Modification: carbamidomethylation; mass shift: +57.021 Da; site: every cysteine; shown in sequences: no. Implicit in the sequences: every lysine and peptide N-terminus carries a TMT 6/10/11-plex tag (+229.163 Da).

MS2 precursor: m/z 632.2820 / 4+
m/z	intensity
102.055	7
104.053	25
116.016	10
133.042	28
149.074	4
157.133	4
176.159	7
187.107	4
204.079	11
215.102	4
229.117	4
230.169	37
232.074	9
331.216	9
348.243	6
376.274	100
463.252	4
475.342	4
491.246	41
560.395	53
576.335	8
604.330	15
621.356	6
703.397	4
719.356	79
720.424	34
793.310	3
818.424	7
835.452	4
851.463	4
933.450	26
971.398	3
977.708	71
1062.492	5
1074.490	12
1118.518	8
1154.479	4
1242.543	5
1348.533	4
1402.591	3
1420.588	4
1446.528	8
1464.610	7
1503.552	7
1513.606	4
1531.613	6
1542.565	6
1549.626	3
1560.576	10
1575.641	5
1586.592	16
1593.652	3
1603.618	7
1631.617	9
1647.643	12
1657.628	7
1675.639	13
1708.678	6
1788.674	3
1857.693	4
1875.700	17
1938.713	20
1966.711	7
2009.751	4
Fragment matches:
* 376.274 = y1
* 719.356 = b4
* 560.395 = y3
* 491.246 = b2
* 230.169 = tag ion
* 720.424 = y4
* 133.042 = imm. C(cam)
* 933.450 = b6
* 104.053 = imm. M
* 1938.713 = a15
* 1586.592 = b12-H2O
* 604.330 = b3
* 1675.639 = b13
* 1647.643 = a13
* 204.079 = internal CA-CO
* 331.216 = b1
* 232.074 = internal CA
* 576.335 = a3
* 1446.528 = b10
* 1657.628 = b13-H2O
* 102.055 = imm. E
* 1966.711 = b15
* 1464.610 = y11
* 818.424 = b5
* 1503.552 = b11
* 1708.678 = y13
* 1062.492 = b7
* 1575.641 = y12-H2O
* 187.107 = internal DV-CO
* 229.117 = internal LD
* 215.102 = internal DV
* 851.463 = y5
* 703.397 = y4-NH3
* 463.252 = a2
* 1788.674 = b14-H2O
* 1593.652 = y12
Possible identities:
  TCLDVDECADGTAMCALK, carrying a calcium ion in place of two protons (+37.947 Da) at an undetermined site [fairly high]
From protein: EGF-like domain-containing protein (NEMVEDRAFT_v1g67572, A7RGE3) | Location: 22-39 | Precursor neutral mass: 2525.099 Da

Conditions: Taxonomy: Nematostella vectensis. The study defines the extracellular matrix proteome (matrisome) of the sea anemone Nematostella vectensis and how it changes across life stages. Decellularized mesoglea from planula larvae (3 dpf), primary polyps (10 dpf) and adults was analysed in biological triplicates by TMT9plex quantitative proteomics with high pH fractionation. Sample conditions: material: decellularized mesoglea (extracellular matrix). The proteins underwent trypsin digestion. MS/MS acquired on Q Exactive.